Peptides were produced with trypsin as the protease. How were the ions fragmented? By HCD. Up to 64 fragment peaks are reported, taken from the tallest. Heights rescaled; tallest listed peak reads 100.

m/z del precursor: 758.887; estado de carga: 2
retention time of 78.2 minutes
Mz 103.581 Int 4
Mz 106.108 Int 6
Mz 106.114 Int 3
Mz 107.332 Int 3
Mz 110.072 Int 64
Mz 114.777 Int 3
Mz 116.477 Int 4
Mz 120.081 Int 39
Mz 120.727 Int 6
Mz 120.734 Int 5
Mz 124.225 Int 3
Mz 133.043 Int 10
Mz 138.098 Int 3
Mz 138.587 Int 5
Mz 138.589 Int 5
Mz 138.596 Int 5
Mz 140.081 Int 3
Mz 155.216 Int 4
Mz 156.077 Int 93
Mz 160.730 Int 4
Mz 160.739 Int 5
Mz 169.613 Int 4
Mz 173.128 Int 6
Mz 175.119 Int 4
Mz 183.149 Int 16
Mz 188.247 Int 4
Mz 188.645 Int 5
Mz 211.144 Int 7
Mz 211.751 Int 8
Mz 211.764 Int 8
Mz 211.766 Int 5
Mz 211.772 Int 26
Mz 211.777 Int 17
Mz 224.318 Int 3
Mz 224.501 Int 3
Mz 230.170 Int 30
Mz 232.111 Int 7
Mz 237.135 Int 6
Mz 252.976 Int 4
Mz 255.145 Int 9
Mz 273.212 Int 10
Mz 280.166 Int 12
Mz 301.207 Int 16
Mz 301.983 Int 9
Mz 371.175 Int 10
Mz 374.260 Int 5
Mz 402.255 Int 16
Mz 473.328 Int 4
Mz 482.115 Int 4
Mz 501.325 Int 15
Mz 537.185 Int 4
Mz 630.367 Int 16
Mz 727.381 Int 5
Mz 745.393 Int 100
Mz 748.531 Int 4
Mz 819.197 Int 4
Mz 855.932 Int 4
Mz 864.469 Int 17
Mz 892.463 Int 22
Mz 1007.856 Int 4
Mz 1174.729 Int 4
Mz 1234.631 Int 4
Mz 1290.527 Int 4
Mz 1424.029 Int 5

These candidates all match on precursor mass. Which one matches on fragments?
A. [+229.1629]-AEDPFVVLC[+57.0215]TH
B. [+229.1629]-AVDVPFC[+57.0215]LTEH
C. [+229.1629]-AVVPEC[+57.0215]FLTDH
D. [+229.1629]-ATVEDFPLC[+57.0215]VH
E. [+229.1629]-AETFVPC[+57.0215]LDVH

D. Number of matched b and y ions: 2 for A, 2 for B, 2 for C, 8 for D and 3 for E.

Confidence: very strong
Annotated peaks: {"y1 +H": 156.077, "y2 +V": 255.145, "b1 +[+229.1629]-A": 301.207, "b2 +T": 402.255, "b3 +V": 501.325, "b4 +E": 630.367, "b5 +D": 745.393, "b6 +F": 892.463, "y2-18": 237.135, "b5-18": 727.381, "a1": 273.212, "a2": 374.260, "a3": 473.328, "a6": 864.469, "PL-28 internal": 183.149, "PL internal": 211.144, "PLC[+57.0215] internal": 371.175, "H immonium": 110.072, "F immonium": 120.081, "C(cam) immonium": 133.043, "cleaved tag": 230.170}